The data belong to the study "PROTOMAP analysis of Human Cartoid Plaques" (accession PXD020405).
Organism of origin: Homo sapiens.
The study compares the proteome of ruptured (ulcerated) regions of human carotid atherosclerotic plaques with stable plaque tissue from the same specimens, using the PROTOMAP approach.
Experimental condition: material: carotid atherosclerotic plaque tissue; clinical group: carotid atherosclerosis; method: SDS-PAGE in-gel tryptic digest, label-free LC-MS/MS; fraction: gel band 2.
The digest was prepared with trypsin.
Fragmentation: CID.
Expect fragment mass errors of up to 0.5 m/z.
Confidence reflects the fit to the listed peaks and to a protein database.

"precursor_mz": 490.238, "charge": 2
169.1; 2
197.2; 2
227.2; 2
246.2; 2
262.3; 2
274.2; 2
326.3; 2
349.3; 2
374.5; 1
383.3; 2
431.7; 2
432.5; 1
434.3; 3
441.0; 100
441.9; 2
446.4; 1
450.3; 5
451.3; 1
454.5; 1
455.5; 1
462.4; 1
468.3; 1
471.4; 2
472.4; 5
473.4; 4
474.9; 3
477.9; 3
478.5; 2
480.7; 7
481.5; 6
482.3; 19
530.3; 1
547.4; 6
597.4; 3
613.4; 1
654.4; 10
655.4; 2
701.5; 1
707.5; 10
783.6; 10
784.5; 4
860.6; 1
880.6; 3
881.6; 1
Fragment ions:
450.3: y3
597.4: y4
654.4: y5
783.6: y6
880.6: y7
441.0: y7^2+
451.3: y3 isotope
655.4: y5 isotope
784.5: y6 isotope
881.6: y7 isotope
Assignment: VPEGFTC[+71.0371]R
How sure: 0.70
Neutral mass: 978.461 Da